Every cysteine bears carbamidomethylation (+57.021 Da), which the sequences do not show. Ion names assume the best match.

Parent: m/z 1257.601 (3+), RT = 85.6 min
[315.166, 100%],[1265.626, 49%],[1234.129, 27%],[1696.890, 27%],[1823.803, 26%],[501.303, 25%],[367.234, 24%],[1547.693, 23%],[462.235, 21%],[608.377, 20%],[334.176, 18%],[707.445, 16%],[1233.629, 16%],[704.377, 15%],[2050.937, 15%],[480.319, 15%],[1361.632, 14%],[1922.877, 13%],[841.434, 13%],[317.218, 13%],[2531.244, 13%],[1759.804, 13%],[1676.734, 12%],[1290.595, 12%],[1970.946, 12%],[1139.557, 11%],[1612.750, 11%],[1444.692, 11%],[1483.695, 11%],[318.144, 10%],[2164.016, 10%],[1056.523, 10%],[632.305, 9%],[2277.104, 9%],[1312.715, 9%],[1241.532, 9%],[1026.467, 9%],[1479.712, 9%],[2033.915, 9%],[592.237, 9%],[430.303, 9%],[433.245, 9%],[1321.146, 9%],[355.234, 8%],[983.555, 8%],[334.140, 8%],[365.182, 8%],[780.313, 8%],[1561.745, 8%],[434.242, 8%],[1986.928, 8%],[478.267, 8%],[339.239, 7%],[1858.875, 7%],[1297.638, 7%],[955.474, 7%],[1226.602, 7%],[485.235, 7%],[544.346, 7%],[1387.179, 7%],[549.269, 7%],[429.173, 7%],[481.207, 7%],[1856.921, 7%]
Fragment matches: {"b(3)": 315.166, "y(3)": 317.218, "internal-FEG": 334.140, "internal-VFS": 334.176, "internal-LIQ": 355.234, "internal-PGVL": 367.234, "internal-ADNQ": 429.173, "y(4)": 430.303, "a(4)": 434.242, "b(4)": 462.235, "internal-PGVLI": 480.319, "y(5)": 544.346, "b(5)": 549.269, "internal-PGVLIQ": 608.377, "b(6)-H2O": 632.305, "y(6)": 704.377, "y(7)": 841.434, "y(8)": 955.474, "y(9)": 1056.523, "y(10)-CH4SO": 1139.557, "y(11)-CH4SO": 1226.602, "y(23)-CH4SO++": 1233.629, "y(23)-CH4SO++ isotope": 1234.129, "y(23)++": 1265.626, "y(11)": 1290.595, "y(12)-CH4SO": 1297.638, "y(24)-NH3++": 1321.146, "y(12)": 1361.632, "y(27)++": 1479.712, "y(14)-CH4SO": 1483.695, "y(14)": 1547.693, "y(15)-CH4SO": 1612.750, "y(15)": 1676.734, "y(16)-CH4SO": 1759.804, "y(16)": 1823.803, "y(17)-CH4SO": 1858.875, "y(17)": 1922.877, "y(18)-CH4SO": 1986.928, "y(18)-NH3": 2033.915, "y(18)": 2050.937, "y(19)": 2164.016, "y(20)": 2277.104}
Proposed peptides:
1. SQVFSTYADNQPGVLIQVFEGEASM[Oxidation]TNHCNLLGK, probability 99%
Molecular formula: C163H252N44O55S2
Theoretical neutral mass: 3769.7716 Da
Backbone bonds with an ion: 21 of 33
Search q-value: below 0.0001
Protein: Heat shock protein 70, putative (EHI_052860, C4M3S5)
Position in protein: 428-461
Neutral mass: 3769.781 Da
Stretches of unproven order: S1-V3, T6-Y7, A8-Q11, P12-V14, G21-E22, S24-M25, L32-K34

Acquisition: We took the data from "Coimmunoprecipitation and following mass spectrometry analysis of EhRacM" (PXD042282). Sample from Entamoeba histolytica HM-1:IMSS. Sample conditions: strain: HM-1:IMSS; material: trophozoites; genotype: HA-EhRacM overexpression; treatment: DSP crosslinking; medium: BIS medium; extract: anti-HA co-immunoprecipitation eluate. The protein sample was treated with trypsin for digestion. Mass spectrometer: Orbitrap Fusion Lumos.